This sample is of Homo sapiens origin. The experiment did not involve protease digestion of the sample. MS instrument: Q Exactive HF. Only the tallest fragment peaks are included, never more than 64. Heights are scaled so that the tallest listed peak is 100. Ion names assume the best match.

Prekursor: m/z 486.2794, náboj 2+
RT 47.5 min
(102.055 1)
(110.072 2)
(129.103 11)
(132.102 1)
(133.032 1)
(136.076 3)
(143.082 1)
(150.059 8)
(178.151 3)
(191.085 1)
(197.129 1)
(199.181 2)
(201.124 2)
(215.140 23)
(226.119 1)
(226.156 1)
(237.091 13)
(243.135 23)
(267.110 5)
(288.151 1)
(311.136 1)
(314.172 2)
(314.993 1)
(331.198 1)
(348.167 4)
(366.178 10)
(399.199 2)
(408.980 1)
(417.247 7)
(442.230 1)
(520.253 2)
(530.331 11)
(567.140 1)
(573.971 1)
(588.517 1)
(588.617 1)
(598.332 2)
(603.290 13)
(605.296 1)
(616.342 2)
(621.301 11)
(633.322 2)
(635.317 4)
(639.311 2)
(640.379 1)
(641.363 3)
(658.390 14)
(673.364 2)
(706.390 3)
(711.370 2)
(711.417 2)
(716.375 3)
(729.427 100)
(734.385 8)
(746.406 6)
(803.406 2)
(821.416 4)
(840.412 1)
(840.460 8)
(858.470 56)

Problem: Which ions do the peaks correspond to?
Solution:
m/z 132.102: y1
m/z 417.247: y3
m/z 530.331: y4
m/z 658.390: y5
m/z 729.427: y6
m/z 858.470: y7
m/z 243.135: b2
m/z 314.172: b3
m/z 442.230: b4
m/z 711.417: b6
m/z 840.460: b7
m/z 640.379: y5-H2O
m/z 641.363: y5-NH3
m/z 215.140: a2
m/z 102.055: Imm-E

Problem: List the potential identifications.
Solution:
1) IEAQIREI, probability 99%

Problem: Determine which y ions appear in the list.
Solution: y1, y3, y4, y5, y6 and y7.

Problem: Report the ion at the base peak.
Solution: m/z: 729.427 | Ion: y6 | Description: the last 6 residues (AQIREI), charge 1+

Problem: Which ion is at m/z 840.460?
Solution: m/z: 840.460 | Ion: b7 | Description: the first 7 residues (IEAQIRE), charge 1+

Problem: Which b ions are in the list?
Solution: b2, b3, b4, b6 and b7.